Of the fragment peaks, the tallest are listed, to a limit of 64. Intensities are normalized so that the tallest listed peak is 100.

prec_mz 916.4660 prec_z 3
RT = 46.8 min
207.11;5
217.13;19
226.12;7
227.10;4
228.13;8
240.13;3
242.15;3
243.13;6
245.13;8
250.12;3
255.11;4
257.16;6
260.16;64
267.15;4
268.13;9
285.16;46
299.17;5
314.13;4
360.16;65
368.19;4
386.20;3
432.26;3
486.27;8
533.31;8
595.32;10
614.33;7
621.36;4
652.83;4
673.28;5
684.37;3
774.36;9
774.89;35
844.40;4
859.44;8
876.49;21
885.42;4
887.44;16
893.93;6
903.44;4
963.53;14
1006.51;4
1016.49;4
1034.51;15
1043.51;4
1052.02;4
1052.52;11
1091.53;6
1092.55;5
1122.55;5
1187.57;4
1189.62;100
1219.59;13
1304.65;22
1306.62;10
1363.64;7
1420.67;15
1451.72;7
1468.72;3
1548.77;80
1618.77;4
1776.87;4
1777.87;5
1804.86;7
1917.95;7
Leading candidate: SRLEGAC[+57.0215]IFGQSGGPTSVINASAAGVIQ 99%
Modifications: carbamidomethylation on C7
Formula: C116H191N35O40S
Monoisotopic mass: 2746.3708 Da
Error: +1.9 ppm
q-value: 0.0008
Protein match: Pyrophosphate--fructose 6-phosphate 1-phosphotransferase (pfp, A3DCA6)
Precursor neutral mass: 2746.376 Da
Peaks accounted for: 260.16 -> y_2, 887.44 -> b_8, 1034.51 -> b_9, 1420.67 -> b_14, 1219.59 -> b_11, 1306.62 -> b_12, 774.36 -> b_7, 486.27 -> b_4, 859.44 -> a_8, 228.13 -> internal AGV, 1363.64 -> b_13, 614.33 -> b_6, 1804.86 -> b_18, 1917.95 -> b_19, 893.93 -> b_18-H2O 2+, 243.13 -> y_2-NH3, 1091.53 -> b_10, 1122.55 -> b_23-NH3 2+, 299.17 -> internal INA, 1777.87 -> a_18 iso1, 1052.02 -> b_21 2+, 1006.51 -> a_9, 1618.77 -> b_16, 844.40 -> b_17-H2O 2+, 1776.87 -> a_18, 1043.51 -> b_21-NH3 2+, 386.20 -> internal INAS, 242.15 -> y_2-H2O

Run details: Sample conditions: organism: SEM1b microbial consortium (Ruminiclostridium thermocellum, Coprothermobacter proteolyticus, Methanothermobacter thermautotrophicus and others); material: cells from culture; medium: spruce cellulose medium; time: 38 h. For digestion, trypsin was used. Acquisition details: instrument Q Exactive, fragmentation HCD.